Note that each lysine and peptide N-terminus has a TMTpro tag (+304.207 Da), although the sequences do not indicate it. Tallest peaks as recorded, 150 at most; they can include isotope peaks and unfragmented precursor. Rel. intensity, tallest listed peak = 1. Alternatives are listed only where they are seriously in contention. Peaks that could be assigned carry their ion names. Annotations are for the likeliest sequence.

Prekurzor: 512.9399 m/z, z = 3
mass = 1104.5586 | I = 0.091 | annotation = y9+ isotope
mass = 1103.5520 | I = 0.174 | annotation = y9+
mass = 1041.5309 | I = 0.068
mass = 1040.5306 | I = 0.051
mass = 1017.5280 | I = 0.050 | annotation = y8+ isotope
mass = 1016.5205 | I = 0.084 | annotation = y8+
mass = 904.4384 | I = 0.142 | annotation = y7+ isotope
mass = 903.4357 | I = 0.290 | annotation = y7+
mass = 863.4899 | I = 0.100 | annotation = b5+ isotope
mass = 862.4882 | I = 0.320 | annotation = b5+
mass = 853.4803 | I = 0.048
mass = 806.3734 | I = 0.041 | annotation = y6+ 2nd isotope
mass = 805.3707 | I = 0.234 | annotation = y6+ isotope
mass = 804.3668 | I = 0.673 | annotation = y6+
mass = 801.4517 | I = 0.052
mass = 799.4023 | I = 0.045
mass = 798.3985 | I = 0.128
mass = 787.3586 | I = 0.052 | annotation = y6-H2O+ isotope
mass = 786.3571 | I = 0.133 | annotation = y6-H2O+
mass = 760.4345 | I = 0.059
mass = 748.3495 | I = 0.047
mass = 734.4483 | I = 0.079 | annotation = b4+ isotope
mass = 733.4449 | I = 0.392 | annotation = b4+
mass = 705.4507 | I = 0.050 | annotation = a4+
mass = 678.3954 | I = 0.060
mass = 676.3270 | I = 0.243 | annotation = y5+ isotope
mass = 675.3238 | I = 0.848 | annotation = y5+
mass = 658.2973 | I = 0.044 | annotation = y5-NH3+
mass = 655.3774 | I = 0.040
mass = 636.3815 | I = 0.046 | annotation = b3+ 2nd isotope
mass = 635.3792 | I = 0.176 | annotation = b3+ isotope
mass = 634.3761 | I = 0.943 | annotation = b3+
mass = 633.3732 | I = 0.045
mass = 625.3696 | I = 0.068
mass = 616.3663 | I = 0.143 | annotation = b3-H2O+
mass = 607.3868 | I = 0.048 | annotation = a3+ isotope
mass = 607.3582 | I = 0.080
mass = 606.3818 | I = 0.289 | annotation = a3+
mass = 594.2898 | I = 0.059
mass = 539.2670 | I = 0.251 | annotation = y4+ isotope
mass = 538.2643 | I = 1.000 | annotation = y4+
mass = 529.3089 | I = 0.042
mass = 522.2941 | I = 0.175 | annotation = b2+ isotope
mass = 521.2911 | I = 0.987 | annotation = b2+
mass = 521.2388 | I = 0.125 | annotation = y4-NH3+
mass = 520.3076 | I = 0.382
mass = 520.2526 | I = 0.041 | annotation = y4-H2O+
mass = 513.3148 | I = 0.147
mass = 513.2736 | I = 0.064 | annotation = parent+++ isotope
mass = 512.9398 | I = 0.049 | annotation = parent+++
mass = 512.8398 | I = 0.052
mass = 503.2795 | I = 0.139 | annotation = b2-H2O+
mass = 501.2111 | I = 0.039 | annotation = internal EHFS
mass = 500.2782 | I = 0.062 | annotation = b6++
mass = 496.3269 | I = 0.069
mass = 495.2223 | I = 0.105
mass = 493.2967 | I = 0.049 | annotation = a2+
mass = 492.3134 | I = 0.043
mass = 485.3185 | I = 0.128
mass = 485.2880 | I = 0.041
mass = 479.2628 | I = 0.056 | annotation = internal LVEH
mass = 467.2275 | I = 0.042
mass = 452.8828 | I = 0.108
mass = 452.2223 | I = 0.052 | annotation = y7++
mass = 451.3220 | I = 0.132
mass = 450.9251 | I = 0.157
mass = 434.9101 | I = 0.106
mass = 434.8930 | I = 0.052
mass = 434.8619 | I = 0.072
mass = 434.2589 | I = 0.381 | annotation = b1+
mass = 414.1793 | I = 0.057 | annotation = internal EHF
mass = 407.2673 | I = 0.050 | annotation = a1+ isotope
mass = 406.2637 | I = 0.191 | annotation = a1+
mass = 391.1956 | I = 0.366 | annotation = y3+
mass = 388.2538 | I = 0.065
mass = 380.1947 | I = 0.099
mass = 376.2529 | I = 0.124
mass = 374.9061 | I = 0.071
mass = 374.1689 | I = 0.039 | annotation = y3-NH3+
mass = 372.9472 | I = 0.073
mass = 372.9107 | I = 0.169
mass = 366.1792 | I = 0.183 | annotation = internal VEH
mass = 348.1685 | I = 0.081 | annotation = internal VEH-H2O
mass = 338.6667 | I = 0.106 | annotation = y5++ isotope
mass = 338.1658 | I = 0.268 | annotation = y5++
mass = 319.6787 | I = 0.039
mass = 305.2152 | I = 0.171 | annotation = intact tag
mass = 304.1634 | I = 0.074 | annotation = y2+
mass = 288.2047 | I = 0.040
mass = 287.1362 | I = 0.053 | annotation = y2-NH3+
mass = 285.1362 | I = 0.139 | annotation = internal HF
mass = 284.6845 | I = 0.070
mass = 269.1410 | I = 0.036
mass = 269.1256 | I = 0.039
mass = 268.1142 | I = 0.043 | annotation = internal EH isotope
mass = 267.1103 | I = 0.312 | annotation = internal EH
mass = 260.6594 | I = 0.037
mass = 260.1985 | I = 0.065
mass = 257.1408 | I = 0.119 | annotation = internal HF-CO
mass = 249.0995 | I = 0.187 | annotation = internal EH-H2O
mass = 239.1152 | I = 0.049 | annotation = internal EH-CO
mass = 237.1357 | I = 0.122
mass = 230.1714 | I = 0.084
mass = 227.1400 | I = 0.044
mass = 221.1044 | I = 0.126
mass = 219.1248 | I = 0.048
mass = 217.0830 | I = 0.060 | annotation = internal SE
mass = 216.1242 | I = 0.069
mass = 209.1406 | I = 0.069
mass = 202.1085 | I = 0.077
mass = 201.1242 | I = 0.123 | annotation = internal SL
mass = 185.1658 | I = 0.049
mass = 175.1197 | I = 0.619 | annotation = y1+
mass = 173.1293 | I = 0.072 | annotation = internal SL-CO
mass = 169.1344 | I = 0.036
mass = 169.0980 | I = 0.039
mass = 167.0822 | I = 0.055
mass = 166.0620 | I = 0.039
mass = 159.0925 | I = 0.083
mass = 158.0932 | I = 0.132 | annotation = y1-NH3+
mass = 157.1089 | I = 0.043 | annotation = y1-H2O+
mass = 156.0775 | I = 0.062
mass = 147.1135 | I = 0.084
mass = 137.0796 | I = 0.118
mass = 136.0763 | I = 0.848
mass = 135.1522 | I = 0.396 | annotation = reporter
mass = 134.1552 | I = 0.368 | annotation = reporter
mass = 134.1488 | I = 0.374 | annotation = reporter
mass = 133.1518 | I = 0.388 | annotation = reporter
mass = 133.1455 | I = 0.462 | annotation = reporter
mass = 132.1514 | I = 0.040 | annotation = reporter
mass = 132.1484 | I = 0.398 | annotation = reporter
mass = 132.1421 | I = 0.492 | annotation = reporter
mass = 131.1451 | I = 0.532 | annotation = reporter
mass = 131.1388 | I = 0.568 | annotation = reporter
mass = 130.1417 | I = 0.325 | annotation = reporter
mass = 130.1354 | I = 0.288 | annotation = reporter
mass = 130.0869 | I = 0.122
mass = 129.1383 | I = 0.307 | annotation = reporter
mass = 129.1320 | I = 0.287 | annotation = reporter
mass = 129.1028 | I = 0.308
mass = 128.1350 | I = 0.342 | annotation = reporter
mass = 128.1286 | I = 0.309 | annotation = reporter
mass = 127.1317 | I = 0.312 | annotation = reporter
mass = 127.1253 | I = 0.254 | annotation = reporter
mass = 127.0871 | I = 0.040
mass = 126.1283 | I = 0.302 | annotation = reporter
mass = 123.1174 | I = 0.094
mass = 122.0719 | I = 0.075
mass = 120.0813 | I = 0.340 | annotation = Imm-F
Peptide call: ESLVEHFSER [99%]
Chemical formula: C61[13C]7H106N16[15N]2O22
Calculated monoisotopic mass: 1535.7905 Da
Intensity explained: 76%
Bonds covered: 9 of 9
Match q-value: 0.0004
Species: Mus musculus
Order not fixed by the main ion series: none

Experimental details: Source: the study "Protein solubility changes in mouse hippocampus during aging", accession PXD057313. Sample species: Mus musculus. The peptides come from proteins digested with trypsin. Precursors were fragmented using HCD; instrument: Orbitrap Exploris 480.